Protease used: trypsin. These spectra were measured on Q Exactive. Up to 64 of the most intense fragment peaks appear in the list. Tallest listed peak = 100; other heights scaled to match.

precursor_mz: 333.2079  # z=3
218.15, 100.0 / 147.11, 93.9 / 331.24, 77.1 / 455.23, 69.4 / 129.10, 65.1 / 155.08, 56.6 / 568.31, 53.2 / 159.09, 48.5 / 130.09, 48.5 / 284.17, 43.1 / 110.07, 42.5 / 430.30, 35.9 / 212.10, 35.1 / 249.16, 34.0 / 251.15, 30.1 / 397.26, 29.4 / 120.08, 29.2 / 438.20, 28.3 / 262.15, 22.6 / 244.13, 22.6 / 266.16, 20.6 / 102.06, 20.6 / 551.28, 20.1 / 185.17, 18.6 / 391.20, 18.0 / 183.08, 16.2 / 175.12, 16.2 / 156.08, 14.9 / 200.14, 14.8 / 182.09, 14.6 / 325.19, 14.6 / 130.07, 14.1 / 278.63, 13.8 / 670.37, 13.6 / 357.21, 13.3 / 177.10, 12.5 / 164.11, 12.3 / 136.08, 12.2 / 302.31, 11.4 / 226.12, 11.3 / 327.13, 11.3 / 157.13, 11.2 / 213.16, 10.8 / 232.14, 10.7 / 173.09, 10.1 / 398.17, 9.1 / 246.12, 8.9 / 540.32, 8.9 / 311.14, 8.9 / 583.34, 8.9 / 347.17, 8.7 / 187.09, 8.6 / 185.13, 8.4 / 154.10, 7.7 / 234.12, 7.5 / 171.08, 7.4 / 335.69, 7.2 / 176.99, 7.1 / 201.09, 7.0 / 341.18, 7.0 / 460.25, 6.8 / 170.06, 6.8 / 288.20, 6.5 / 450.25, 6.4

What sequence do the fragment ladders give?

Precursor at m/z 333.2079 and 3+, hence neutral mass 996.602 Da.

Beginning at water plus a proton (19.018), read the y ions from the C-terminus:
y1 147.11: +128.09 = K
y2 218.15: +71.04 = A
y3 331.24: +113.09 = L/I
y4 430.30: +99.06 = V
From the last y ion to the intact peptide (MH+): 567.31 = a gap, left open

Take a proton (1.007) as the start and read the b series from the N-terminus:
b2 244.13: +243.12 = possibly D + K, or R + S (order not shown)
b3 341.18: +97.05 = P
b4 455.23: +114.05 = N
b5 568.31: +113.08 = L/I

The steps fix (243.12 Da)PNLVLAK, where a mass stands for residues that they leave open. Read L as L or I.

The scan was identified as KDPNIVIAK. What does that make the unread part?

243.12: KD, 243.122 by calculation
The whole peptide comes to 996.597 Da, against 996.602 measured.

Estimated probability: 99%
Peak labels: 147.11 y1, 218.15 y2, 331.24 y3, 430.30 y4, 244.13 b2, 341.18 b3, 455.23 b4, 568.31 b5, 129.10 y1-H2O, 130.09 y1-NH3, 200.14 y2-H2O, 226.12 b2-H2O, 438.20 b4-NH3, 551.28 b5-NH3, 325.19 b6-H2O²⁺, 540.32 a5, 327.13 int(DPN)